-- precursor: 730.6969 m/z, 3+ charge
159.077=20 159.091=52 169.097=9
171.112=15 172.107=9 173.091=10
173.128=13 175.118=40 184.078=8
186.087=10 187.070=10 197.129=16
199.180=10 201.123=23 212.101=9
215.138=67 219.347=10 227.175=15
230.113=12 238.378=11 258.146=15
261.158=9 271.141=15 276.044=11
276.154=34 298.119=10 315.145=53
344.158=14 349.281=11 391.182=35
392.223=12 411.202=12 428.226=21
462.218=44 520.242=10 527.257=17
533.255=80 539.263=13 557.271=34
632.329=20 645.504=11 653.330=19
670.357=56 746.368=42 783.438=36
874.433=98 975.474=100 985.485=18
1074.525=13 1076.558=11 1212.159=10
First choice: EIWQLISDMVTGANVAADEK (0.99)
Formula: C95H152N24O33S; Mass error: +0.7 ppm; Share of listed intensity explained: 81%; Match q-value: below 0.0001; Protein match: ABC transporter domain-containing protein (PTTT1_LOCUS16744, A0A8J9X2W3); Residues the ladder does not order: E1-Q4, S7-D8, G12-A13, E19-K20
Peak labels:
int(TG) 159.077
imm. W 159.091
int(VA) 171.112
int(IS-28) 173.128
int(AN) 186.087
int(AD) 187.070
int(LI-28) 199.180
int(IS) 201.123
int(TGA-18) 212.101
a2 215.138
int(LI) 227.175
int(TGA) 230.113
y2-18 258.146
y2 276.154
int(WQ) 315.145
int(TGAN) 344.158
y3 391.182
b3-18 411.202
int(IWQ) 428.226
y4 462.218
y5 533.255
b4-18 539.263
b4 557.271
y6 632.329
b5-17 653.330
b5 670.357
y7 746.368
b6 783.438
y9 874.433
y10 975.474
b8 985.485
y11 1074.525

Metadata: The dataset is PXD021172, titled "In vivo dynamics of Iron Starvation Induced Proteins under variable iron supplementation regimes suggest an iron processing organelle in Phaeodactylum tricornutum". The sample is from Phaeodactylum tricornutum. Cells grown in Mf medium, then 3 days iron-deficient ± 1 µM Ga(III)-DFCH; sonication with digitonin, acetone precipitation, trypsin digestion, ZipTip desalting; nanoLC C18 50 cm, 2 h gradient, Q Exactive Plus, HCD Top20 DDA. Cleaved with trypsin. These spectra were measured on Q Exactive Plus.